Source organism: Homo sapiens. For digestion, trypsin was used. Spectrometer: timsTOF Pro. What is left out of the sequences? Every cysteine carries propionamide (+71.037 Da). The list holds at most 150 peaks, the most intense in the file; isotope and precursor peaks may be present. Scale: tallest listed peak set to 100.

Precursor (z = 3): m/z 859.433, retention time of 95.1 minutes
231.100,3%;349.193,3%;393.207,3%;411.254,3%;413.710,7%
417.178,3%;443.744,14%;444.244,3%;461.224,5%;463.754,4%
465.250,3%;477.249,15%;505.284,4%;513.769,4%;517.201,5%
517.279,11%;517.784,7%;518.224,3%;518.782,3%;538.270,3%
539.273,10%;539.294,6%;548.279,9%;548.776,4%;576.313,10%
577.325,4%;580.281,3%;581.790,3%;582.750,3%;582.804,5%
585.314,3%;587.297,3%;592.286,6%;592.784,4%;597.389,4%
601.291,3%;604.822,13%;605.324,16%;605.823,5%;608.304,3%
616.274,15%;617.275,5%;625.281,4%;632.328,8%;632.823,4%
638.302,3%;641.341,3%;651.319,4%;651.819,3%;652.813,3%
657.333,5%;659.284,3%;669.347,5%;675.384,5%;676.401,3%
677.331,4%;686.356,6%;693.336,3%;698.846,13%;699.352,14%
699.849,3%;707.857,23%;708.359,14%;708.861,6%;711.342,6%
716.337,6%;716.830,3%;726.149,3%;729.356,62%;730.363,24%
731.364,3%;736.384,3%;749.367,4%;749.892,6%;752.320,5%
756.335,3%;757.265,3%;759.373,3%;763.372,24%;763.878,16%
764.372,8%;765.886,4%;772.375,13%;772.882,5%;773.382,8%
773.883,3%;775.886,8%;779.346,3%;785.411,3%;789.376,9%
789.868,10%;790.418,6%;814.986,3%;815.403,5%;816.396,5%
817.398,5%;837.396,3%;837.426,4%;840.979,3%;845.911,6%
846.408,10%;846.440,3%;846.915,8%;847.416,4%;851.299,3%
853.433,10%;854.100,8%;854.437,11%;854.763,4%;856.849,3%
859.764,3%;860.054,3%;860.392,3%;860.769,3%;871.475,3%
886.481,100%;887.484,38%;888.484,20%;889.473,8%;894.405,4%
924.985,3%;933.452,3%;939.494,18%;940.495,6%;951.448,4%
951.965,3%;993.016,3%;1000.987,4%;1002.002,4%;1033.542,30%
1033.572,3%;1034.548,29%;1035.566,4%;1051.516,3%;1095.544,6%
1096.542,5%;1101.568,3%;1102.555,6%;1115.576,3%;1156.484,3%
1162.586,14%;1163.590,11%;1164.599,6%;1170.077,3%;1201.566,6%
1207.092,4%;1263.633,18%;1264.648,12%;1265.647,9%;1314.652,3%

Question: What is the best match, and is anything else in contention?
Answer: TYHDVIPISCLTEFPNVVQMAK - secure

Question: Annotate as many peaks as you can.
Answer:
TE internal 231.100
y3 349.193
b7 2+ 413.710
y8 2+ 443.744
y8 2+ isotope 444.244
y4 477.249
b9 2+ 513.769
b4 517.201
y9 2+ 517.279
y9 2+ isotope 517.784
CLTE internal 518.224
y5 576.313
y10 2+ 581.790
b5 616.274
b5 isotope 617.275
y11 2+ 632.328
b11 2+ 657.333
y6 675.384
PISCLT internal 686.356
b12-H2O 2+ 698.846
b12-H2O 2+ isotope 699.352
b12-H2O 2+ 2nd isotope 699.849
b12 2+ 707.857
b12 2+ isotope 708.359
b12 2+ 2nd isotope 708.861
b6-H2O 711.342
b6 729.356
b6 isotope 730.363
b6 2nd isotope 731.364
b13-H2O 2+ 763.372
b13-H2O 2+ isotope 763.878
b13 2+ 772.375
b13 2+ isotope 772.882
b13 2+ 2nd isotope 773.382
b13 2+ 3rd isotope 773.883
y13 2+ 775.886
b14 2+ 845.911
b14 2+ isotope 846.408
b14 2+ 2nd isotope 846.915
b14 2+ 3rd isotope 847.416
parent-H2O 3+ 853.433
y8 886.481
y8 isotope 887.484
y8 2nd isotope 888.484
b8 939.494
b8 isotope 940.495
b16 2+ 951.448
b17 2+ 1000.987
y9 1033.542
y9 isotope 1034.548
y10 1162.586
y10 isotope 1163.590
y10 2nd isotope 1164.599
b21-NH3 2+ 1207.092
y11 1263.633

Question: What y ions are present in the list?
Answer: y3, y4, y5, y6, y8, y9, y10, y11 and y13.

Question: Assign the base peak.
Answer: m/z 886.481 is due to y8, that is, the last 8 residues (PNVVQMAK), charge 1+.

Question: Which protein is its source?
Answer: Rap1 GTPase-activating protein 1 (RAP1GAP, P47736), residues 137 to 158.

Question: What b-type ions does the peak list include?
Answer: b4, b5, b6, b7, b8, b9, b11, b12, b13, b14, b16 and b17.